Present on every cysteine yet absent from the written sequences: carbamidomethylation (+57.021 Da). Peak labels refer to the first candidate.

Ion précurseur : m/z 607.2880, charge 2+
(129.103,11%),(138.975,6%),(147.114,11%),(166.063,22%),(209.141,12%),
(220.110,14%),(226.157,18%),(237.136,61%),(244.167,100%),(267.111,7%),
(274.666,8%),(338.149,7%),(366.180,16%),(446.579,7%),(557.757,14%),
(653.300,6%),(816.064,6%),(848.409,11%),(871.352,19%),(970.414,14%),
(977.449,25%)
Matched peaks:
  129.103 y1-H2O
  147.114 y1
  209.141 a2
  226.157 y2-H2O
  237.136 b2
  244.167 y2
  267.111 internal-HE
  338.149 internal-HEA
  366.180 b3
  557.757 y10^2
  653.300 b6
  848.409 y8
  970.414 b9
  977.449 y9
Peptide matches: {"VHEADTTTDPK": "99%"}
Modified residues: none | Chemical formula: C50H80N14O21 | Calculated mass: 1212.5622 Da | Explained intensity: 79% | Backbone bonds with an ion: 6 of 10 | Protein match: Serine/arginine repetitive matrix protein 1-like (LOC113503657, A0A7E5WMZ1) | Neutral mass: 1212.561 Da

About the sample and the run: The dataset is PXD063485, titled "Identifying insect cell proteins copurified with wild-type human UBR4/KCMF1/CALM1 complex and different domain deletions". Sample species: Trichoplusia ni. Sample details: strain: High Five cells; material: purified recombinant human UBR4/KCMF1/CALM1 complex with copurified insect proteins; extract: HisTrap affinity and size-exclusion purification. For digestion, trypsin was used. The measurements used Orbitrap Exploris 480 as the mass spectrometer and HCD for fragmentation.